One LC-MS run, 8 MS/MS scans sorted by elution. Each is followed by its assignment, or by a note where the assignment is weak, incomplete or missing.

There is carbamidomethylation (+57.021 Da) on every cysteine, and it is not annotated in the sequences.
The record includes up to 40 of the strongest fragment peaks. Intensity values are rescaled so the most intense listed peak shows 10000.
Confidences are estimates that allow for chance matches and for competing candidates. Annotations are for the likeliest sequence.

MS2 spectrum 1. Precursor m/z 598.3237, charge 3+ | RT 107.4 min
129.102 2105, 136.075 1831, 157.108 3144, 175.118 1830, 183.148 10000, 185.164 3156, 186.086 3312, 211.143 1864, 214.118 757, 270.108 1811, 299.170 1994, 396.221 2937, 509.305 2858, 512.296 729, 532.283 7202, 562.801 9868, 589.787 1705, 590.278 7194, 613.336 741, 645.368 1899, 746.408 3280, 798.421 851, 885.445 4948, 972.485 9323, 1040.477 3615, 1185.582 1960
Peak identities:
ion	m/z
y1 +R	175.12
y4 +HSL	512.30
y5 +T	613.34
y7 +GQ	798.42
y8 +S	885.45
y9 +S	972.49
y11 +NV	1185.58
b2 +PL	211.14
b4 +GQ	396.22
b5 +I	509.31
y1-H2O	157.11
a2	183.15
GQ internal	186.09
VN internal	214.12
LGQ internal	299.17
Proposed sequence: PLGQIVNVSSGQTHSLR 0.99

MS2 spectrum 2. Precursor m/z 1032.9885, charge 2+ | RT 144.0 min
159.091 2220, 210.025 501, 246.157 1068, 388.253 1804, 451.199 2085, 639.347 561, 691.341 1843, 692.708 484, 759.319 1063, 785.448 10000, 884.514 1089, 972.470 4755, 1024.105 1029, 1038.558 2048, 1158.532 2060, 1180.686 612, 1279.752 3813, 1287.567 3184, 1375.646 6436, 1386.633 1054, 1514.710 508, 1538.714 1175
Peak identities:
ion	m/z
y8	972.47
y10 +GE	1158.53
y11 +E	1287.57
y12 +V	1386.63
y13 +Q	1514.71
b3 +TYW	451.20
imm W	159.09
Proposed sequence: TYWVQVEGEPSDEQLQR at M+1 0.65 or TYWVQVEGEPSDEQIQR at M+1 0.25
I/L variants: identical fragment masses.

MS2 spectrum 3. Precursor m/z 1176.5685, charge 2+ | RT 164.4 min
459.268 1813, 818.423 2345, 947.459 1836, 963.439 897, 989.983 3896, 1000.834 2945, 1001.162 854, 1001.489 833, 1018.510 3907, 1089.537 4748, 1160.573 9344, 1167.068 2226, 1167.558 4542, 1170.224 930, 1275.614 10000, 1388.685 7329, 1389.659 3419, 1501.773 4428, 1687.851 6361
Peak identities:
ion	m/z
y5	459.27
y8 +ACK	818.42
y9 +E	947.46
y10 +A	1018.51
y11 +A	1089.54
y12 +A	1160.57
y13 +D	1275.61
y14 +L	1388.69
y15 +L	1501.77
y17 +GE	1687.85
y19²⁺ +YQ	989.98
b9	963.44
y10-NH3	1001.49
precursor-H2O²⁺	1167.07
precursor-NH3²⁺	1167.56
Proposed sequence: LGSDYQGELLDAAAEACKGGVAR at M+1 0.99

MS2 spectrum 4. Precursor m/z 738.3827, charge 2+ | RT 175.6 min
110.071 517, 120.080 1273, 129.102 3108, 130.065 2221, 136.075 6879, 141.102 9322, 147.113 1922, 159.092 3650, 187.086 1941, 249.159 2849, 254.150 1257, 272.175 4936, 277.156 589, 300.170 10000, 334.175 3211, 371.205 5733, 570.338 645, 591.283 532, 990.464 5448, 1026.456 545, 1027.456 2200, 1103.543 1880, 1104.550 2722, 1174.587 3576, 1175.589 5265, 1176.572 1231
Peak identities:
ion	m/z
y1 +K	147.11
y5	591.28
y9	990.46
y10 +L	1103.54
y11 +A	1174.59
b2 +LW	300.17
b3 +A	371.21
y1-H2O	129.10
a2	272.18
imm W	159.09
y10 isotope	1104.55
y11 isotope	1175.59
Proposed sequence: LWALGNDINQAMK at M+2 0.90

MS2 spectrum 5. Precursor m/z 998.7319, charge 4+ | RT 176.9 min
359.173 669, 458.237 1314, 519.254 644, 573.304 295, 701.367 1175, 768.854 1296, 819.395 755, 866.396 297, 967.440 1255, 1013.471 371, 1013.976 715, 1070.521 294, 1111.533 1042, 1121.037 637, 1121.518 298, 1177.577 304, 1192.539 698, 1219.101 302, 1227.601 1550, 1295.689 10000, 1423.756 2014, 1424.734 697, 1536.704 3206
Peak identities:
ion	m/z
y7	866.40
y8 +T	967.44
y14	1536.70
y14²⁺	768.85
y15²⁺ +T	819.40
b4	519.25
b18²⁺	1013.47
b22²⁺	1227.60
b20-H2O²⁺	1111.53
b22-NH3²⁺	1219.10
b18²⁺ isotope	1013.98
Proposed sequence: KQFDPLTGSPLTHEACDQLTITPNSGTLTAEQFDEK at M+2 0.60

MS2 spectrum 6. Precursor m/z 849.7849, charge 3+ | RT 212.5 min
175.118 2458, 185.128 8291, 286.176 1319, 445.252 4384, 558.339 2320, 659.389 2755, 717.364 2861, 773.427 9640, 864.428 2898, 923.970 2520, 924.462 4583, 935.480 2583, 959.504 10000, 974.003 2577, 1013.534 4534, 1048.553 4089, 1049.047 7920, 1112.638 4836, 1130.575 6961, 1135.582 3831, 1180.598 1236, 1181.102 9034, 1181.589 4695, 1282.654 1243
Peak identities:
ion	m/z
y1 +R	175.12
y4 +AQA	445.25
y5 +I	558.34
y6 +T	659.39
y7 +N	773.43
y8 +W	959.50
y18²⁺	1013.53
y19²⁺ +A	1049.05
y20²⁺ +Y	1130.58
y21²⁺ +T	1181.10
b2 +AL	185.13
b3 +T	286.18
Proposed sequence: ALTYAN(+0.98)GRPSLQAELWNTIAQAR at M+2 0.75 or ALTYANGRPSLQ(+0.98)AELWNTIAQAR at M+2 0.15

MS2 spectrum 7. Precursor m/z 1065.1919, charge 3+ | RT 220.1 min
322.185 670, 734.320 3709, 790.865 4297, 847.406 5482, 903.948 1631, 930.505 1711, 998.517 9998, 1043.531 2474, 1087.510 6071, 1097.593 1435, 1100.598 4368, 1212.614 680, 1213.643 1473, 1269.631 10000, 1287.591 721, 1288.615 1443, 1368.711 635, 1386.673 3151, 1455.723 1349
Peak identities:
ion	m/z
y8	998.52
y9 +V	1097.59
y10 +D	1212.61
y11 +G	1269.63
y12 +V	1368.71
y13 +S	1455.72
Proposed sequence: FVTLTNSYHGETIAAMSVGDVPLFTETYK at M+2 0.50 or FVTLSNSYHGETIAAM(+15.99)SVGDVPLFTETYK 0.05
Different peptides fit this precursor.

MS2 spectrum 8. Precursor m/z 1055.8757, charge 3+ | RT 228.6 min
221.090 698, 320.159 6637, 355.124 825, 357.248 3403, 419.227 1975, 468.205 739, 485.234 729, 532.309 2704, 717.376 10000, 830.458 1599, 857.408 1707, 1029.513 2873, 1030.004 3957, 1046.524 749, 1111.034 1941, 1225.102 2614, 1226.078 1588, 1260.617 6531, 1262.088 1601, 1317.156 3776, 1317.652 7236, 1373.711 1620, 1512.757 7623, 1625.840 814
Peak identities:
ion	m/z
y3 +PLK	357.25
y20²⁺	1029.51
y21²⁺ +Y	1111.03
y23²⁺ +DL	1225.10
y24²⁺ +A	1260.62
y25²⁺ +I	1317.16
y26²⁺ +L	1373.71
b2 +GY	221.09
b3 +V	320.16
b4 +V	419.23
b5 +L	532.31
y25²⁺ isotope	1317.65
Proposed sequence: GYVVLIADLYGRSVRPSNADEAGAAMMPLK at M+1 0.50 or GYVVLIADLYGQSVRPSNADEAGVAMMPLK at M+1 0.40
Different peptides fit this precursor.

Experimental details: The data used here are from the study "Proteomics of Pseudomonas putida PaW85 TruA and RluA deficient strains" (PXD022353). Species sampled: Pseudomonas putida KT2440. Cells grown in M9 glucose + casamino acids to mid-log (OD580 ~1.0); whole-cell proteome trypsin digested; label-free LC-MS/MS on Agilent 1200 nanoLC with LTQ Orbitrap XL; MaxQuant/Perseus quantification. Recorded for this sample: strain: PaW85 (KT2440 isogenic); material: whole cells; genotype: rluA deletion; medium: M9 glucose + casamino acids; time: mid-log phase. Digestion of the proteins employed trypsin. The data come from LTQ Orbitrap XL.